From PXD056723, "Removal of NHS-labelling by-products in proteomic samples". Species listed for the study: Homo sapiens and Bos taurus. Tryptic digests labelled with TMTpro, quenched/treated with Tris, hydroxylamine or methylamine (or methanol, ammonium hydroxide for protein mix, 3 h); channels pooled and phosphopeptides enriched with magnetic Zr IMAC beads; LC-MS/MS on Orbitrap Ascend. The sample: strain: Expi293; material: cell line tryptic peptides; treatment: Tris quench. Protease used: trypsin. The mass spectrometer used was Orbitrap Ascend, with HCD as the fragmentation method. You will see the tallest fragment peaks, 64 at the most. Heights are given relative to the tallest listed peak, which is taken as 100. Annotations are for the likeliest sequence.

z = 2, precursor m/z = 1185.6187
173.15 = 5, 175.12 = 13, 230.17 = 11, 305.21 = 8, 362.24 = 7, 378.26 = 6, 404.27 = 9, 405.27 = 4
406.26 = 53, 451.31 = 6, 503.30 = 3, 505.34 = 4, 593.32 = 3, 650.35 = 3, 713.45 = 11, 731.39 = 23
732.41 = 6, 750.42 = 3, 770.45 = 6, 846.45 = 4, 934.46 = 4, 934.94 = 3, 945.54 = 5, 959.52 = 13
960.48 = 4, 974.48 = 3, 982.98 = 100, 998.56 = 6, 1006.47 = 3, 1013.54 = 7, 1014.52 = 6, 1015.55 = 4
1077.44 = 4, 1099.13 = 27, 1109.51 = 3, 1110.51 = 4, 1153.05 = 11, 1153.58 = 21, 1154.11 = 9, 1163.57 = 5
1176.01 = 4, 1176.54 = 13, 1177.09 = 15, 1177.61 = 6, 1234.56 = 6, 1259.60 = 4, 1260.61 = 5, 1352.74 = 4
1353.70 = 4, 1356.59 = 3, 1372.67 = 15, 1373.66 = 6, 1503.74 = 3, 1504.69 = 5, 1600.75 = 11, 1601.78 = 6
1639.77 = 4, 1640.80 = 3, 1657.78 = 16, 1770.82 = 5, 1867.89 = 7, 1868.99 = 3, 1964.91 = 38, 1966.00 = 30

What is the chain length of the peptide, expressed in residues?
Its length is 19 residues.

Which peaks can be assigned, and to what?
- 175.12: y1
- 731.39: y6
- 846.45: y7
- 959.52: y8
- 1372.67: y12
- 1503.74: y13
- 1600.75: y14
- 1657.78: y15
- 1867.89: y17
- 934.46: y17++
- 982.98: y18++
- 406.26: b1
- 713.45: b4
- 998.56: b7
- 1639.77: y15-H2O
- 974.48: y18-NH3++
- 378.26: a1
- 1177.09: parent-NH3++
- 305.21: cleaved tag

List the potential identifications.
{"[+304.2071]-TPPLGPMPNSDIDLSNLER": "very likely, 90%"}